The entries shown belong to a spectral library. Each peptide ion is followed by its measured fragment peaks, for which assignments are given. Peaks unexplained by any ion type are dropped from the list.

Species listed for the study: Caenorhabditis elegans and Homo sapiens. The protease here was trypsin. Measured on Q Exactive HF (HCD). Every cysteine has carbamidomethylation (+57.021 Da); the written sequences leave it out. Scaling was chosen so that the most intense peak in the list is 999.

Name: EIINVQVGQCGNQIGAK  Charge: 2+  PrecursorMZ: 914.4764
129.066 63 internal-GA
129.103 184 y1-H2O+
130.087 130 y1-NH3+
147.113 203 y1+
186.124 186 internal-NV-CO
200.140 125 y2-H2O+
201.123 63 y2-NH3+
214.119 139 internal-NV
215.139 625 a2+
218.151 80 y2+
225.124 79 b2-H2O+
228.134 659 internal-IN
243.134 659 b2+
275.171 379 y3+
285.157 68 internal-QVG
327.204 191 internal-INV
338.208 136 b3-H2O+
356.219 165 b3+
388.255 181 y4+
452.250 91 b4-H2O+
453.231 94 b4-NH3+
460.163 67 internal-QCGN
470.263 235 b4+
516.314 77 y5+
551.321 202 b5-H2O+
569.331 179 b5+
687.381 173 y7+
847.404 254 y8+
1015.465 122 y10-NH3+
1032.492 999 y10+
1131.559 503 y11+
1242.598 318 y12-NH3+
1259.619 331 y12+
1358.673 132 y13+
P(correct): 99%

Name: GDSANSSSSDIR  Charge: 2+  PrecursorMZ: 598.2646
86.097 123 Imm-L/I
87.056 75 Imm-N
112.088 85 Imm-R-NH3
131.082 115 internal-SA-CO
145.061 58 a2+
158.092 89 y1-NH3+
159.076 171 internal-SA
173.056 180 b2+
175.119 588 y1+
186.088 75 internal-AN
202.083 90 internal-NS
203.067 65 internal-DS
242.077 419 b3-H2O+
260.088 293 b3+
273.120 60 internal-SAN
288.203 999 y2+
313.114 182 b4-H2O+
428.141 62 b5-NH3+
472.248 64 y4-H2O+
490.261 68 y4+
577.297 220 y5+
664.328 331 y6+
733.345 58 y7-H2O+
751.359 462 y7+
848.380 155 y8-NH3+
865.404 505 y8+
936.437 112 y9+
P(correct): 99%